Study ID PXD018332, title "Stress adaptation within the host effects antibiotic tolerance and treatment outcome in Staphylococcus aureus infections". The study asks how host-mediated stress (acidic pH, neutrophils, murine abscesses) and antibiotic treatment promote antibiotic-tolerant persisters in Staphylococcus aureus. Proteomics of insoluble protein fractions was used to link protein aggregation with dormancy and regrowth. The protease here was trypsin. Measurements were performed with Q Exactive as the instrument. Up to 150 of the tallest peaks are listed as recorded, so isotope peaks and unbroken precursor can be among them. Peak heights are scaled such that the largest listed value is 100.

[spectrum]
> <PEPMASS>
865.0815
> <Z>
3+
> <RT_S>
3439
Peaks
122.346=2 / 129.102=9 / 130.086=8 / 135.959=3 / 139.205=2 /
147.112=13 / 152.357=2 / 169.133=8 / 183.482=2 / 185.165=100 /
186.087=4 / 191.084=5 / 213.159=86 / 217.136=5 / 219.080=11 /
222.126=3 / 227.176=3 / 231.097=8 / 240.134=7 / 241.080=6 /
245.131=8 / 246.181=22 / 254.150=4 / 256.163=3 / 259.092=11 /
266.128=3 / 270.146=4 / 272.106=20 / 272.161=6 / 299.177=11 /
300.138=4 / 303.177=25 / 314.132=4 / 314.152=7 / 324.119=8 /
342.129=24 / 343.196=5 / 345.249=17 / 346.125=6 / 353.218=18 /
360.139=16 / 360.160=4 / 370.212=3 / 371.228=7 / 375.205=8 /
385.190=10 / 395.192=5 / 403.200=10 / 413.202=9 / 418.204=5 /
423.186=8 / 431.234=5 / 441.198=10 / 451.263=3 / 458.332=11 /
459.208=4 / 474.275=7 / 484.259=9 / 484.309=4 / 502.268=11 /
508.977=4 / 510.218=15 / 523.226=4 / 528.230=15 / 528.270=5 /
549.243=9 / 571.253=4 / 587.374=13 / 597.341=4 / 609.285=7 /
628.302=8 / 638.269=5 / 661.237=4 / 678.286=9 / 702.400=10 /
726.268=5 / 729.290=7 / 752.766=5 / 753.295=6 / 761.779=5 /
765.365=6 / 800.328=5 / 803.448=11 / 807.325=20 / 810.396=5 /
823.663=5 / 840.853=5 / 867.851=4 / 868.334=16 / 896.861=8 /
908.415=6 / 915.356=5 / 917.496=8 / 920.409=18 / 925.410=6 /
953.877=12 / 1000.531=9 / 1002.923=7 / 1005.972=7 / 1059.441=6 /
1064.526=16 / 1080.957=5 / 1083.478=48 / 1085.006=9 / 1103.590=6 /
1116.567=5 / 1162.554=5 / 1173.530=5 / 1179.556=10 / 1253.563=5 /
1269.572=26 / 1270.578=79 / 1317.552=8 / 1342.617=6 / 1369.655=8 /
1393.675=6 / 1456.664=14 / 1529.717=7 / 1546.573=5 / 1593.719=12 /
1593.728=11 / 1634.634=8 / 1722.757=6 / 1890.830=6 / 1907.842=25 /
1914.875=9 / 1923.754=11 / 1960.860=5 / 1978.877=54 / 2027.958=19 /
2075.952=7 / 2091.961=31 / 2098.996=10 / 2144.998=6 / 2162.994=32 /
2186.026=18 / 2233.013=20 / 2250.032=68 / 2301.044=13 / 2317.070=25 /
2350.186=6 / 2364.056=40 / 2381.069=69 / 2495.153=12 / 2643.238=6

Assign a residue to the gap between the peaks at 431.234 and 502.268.
Subtraction gives 71.034, which matches the residue mass of alanine (A) (71.037).

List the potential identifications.
* VLMSALANAEHNYDM(+15.99)NTDELVVK 0.99

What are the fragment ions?
| m/z | ion |
|---|---|
| 185.17 | a2 |
| 213.16 | b2 |
| 2381.07 | y21 |
| 2250.03 | y20 |
| 1978.88 | y17 |
| 2364.06 | y21-NH3 |
| 2162.99 | y19 |
| 2091.96 | y18 |
| 2317.07 | y21-CH4SO |
| 1907.84 | y16 |
| 246.18 | y2 |
| 2233.01 | y20-NH3 |
| 2027.96 | y18-CH4SO |
| 2186.03 | y20-CH4SO |
| 345.25 | y3 |
| 1064.53 | y9 |
| 1456.66 | y12 |
| 587.37 | y5 |
| 147.11 | y1 |
| 1593.72 | y13 |
| 458.33 | y4 |
| 219.08 | int(MS) |
| 803.45 | y7 |
| 502.27 | b5 |
| 1179.56 | y10 |
| 702.40 | y6 |
| 403.20 | int(LMSA) |
| 2099.00 | y19-CH4SO |
| 1914.88 | y17-CH4SO |
| 1000.53 | y9-CH4SO |
| 129.10 | y1-H2O |
| 484.26 | b5-H2O |
| 917.50 | y8 |
| 245.13 | int(LM) |
| 130.09 | y1-NH3 |
| 474.28 | a5 |
| 1529.72 | y13-CH4SO |
| 272.16 | int(SAL) |
| 1059.44 | b19-H2O++ |
| 1342.62 | y11 |
| 2145.00 | y19-H2O |
| 1722.76 | y14 |
| 1890.83 | y16-NH3 |
| 346.13 | int(TDE) |
| 217.14 | int(LM-CO) |
| 1960.86 | y17-H2O |
| 343.20 | int(SALA) |
| 431.23 | b4 |
| 191.08 | int(MS-CO) |
| 597.34 | b6-H2O |
| 186.09 | int(AN) |
| 254.15 | int(SAL-H2O) |
| 256.16 | int(ALA) |
Probably co-isolated: EETVSVYLEEMDQR (2+), giving b2 259.09, y2 303.18, b3 360.14, y3 418.20, b4 459.21, y4 549.24, y5 678.29, y6 807.33, y7 920.41, y8 1083.48, y10 1269.57